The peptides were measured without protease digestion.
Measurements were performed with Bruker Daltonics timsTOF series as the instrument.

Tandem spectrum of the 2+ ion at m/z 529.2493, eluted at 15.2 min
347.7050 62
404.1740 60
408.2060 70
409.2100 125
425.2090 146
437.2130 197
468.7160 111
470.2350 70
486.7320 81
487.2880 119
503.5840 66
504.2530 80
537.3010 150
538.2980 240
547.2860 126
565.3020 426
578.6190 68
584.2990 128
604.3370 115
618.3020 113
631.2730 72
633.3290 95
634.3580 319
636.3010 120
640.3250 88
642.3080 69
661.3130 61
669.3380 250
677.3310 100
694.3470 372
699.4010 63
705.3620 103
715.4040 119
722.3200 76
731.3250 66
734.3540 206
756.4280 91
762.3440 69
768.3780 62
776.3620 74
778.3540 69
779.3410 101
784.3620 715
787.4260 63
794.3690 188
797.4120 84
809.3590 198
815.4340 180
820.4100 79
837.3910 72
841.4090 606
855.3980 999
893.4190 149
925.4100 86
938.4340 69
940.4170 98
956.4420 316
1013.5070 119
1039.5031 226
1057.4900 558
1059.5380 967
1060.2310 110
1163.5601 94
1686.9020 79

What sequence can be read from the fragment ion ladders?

The precursor ion at m/z 529.2493 carries charge 2+, so its neutral mass is 1056.484 Da.

Reading the y ions from the C-terminus, with water plus a proton (19.018) as the start:
y(n) 425.2090: +406.1912 = an unread stretch
y(n) 538.2980: +113.0890 = L/I
y(n) 669.3380: +131.0400 = M
y(n) 784.3620: +115.0240 = D
y(n) 855.3980: +71.0360 = A
y(n) 956.4420: +101.0440 = T
The last y ion falls 101.05 short of MH+, which corresponds to T

Together the steps give TTADML(406.1912 Da), with each open stretch written as its mass. L = Leu or Ile.

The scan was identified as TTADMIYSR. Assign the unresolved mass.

406.1912: YSR, 406.196 by calculation
Whole peptide: calculated 1056.491 Da, measured 1056.484.

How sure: 99%
Ion assignments: y3 425.2090, y4 538.2980, y5 669.3380, y6 784.3620, y7 855.3980, y8 956.4420, y7-H2O 837.3910, y8-H2O 938.4340, b7-H2O 778.3540, p 1057.4900